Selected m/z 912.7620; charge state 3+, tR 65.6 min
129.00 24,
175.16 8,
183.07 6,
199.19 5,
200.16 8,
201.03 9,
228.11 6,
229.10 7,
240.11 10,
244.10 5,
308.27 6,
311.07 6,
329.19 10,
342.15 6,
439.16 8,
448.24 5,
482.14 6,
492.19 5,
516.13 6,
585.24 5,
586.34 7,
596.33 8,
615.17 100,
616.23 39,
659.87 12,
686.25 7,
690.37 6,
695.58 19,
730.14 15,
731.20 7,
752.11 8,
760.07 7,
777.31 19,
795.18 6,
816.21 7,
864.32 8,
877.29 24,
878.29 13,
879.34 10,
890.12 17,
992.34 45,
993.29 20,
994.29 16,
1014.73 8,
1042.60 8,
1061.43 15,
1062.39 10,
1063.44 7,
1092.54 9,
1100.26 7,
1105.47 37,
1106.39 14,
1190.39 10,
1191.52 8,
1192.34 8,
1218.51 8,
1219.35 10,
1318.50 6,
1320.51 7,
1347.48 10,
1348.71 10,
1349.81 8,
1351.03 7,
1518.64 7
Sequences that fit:
- KVVEETEDMEQAELIDFDPSQQR (confidence 99%)
Mods: none; Monoisotopic mass: 2735.2596 Da; Explained intensity: 57%; Cleavages seen: 12 of 22; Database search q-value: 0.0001; Protein: DnaJ homolog subfamily A member 1 (dnaja1.L, Q8AVG6); Taxon: Xenopus laevis; Neutral mass: 2735.264 Da
Identified fragments:
129.00 24 = ?,
175.16 8 = ?,
183.07 6 = ?,
199.19 5 = ?,
200.16 8 = a2,
201.03 9 = ?,
228.11 6 = b2,
229.10 7 = ?,
240.11 10 = ?,
244.10 5 = ?,
308.27 6 = y5^2,
311.07 6 = ?,
329.19 10 = ?,
342.15 6 = ?,
439.16 8 = ?,
448.24 5 = ?,
482.14 6 = ?,
492.19 5 = ?,
516.13 6 = ?,
585.24 5 = b5,
586.34 7 = ?,
596.33 8 = ?,
615.17 100 = y5,
616.23 39 = y5+i,
659.87 12 = b11^2,
686.25 7 = b6,
690.37 6 = ?,
695.58 19 = b12^2,
730.14 15 = y6,
731.20 7 = y6+i,
752.11 8 = ?,
760.07 7 = ?,
777.31 19 = ?,
795.18 6 = ?,
816.21 7 = b14^2,
864.32 8 = ?,
877.29 24 = y7,
878.29 13 = y7+i,
879.34 10 = ?,
890.12 17 = ?,
992.34 45 = y8,
993.29 20 = y8+i,
994.29 16 = ?,
1014.73 8 = ?,
1042.60 8 = ?,
1061.43 15 = b9 or b18^2,
1062.39 10 = ?,
1063.44 7 = ?,
1092.54 9 = ?,
1100.26 7 = ?,
1105.47 37 = y9,
1106.39 14 = y9+i,
1190.39 10 = b10,
1191.52 8 = b10+i,
1192.34 8 = ?,
1218.51 8 = y10,
1219.35 10 = ?,
1318.50 6 = b11,
1320.51 7 = ?,
1347.48 10 = y11,
1348.71 10 = ?,
1349.81 8 = ?,
1351.03 7 = ?,
1518.64 7 = b13

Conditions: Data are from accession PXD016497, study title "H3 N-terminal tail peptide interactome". Derived from Xenopus laevis. The sample: material: egg extract; extract: biotinylated H3.3 N-terminal tail peptide pull-down, streptavidin beads. Proteolysis was carried out with trypsin. MS instrument: Orbitrap Fusion | fragmentation: HCD. Low-resolution MS/MS; allow 0.5 m/z on fragment masses.